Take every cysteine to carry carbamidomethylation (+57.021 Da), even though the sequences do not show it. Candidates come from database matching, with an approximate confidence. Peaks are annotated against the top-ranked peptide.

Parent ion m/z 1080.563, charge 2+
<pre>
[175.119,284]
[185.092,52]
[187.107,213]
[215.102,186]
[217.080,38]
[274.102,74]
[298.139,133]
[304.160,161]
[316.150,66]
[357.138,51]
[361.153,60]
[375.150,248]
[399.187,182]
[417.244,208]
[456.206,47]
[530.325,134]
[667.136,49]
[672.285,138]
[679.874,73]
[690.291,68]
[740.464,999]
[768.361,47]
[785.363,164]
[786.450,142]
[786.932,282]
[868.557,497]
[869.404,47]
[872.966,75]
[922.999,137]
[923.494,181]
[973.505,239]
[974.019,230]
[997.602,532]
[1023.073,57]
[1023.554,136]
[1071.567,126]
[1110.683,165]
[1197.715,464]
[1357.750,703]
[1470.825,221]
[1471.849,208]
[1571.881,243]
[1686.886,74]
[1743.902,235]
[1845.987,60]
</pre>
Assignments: 175.119 [y(1)]; 304.160 [y(2)]; 417.244 [y(3)]; 530.325 [y(4)]; 740.464 [y(6)]; 868.557 [y(7)]; 997.602 [y(8)]; 1110.683 [y(9)]; 1197.715 [y(10)]; 1357.750 [y(11)]; 1470.825 [y(12)]; 1571.881 [y(13)]; 786.450 [y(13)^2]; 1686.886 [y(14)]; 922.999 [y(16)^2]; 973.505 [y(17)^2]; 215.102 [b(2)]; 316.150 [b(3)]; 690.291 [b(7)]; 298.139 [b(3)-18]; 399.187 [b(4)-18]; 456.206 [b(5)-18]; 672.285 [b(7)-18]; 785.363 [b(8)-18]; 187.107 [a(2)]; 1071.567 [p-18^2]; 217.080 [int(DT)]; 274.102 [int(TGD)]; 361.153 [int(LCS)]; 375.150 [int(TTGD)]; 923.494 [y(16)^2 13C]
Proposed sequence: DVTTGDTLCSIEKPIILER
Posterior probability: 0.99
Elemental formula: C92H158N24O33S
Calculated mass: 2159.1144 Da
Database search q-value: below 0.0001
From protein: Elongation factor G 1 (fusA, Q9HWD2)
Residues: 390-408
Organism: Pseudomonas aeruginosa
Precursor neutral mass: 2159.111 Da

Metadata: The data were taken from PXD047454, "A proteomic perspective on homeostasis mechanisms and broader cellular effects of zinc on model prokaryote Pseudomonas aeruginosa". The analysed material came from Pseudomonas aeruginosa PAO1. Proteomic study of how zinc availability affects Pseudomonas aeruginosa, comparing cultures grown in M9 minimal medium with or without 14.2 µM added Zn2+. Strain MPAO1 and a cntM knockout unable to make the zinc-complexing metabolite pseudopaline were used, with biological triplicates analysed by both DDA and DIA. Conditions of this sample: material: cells; medium: M9 minimal medium; time: 16 h (mid-log phase). Proteolysis was carried out with trypsin. Instrument | Q Exactive.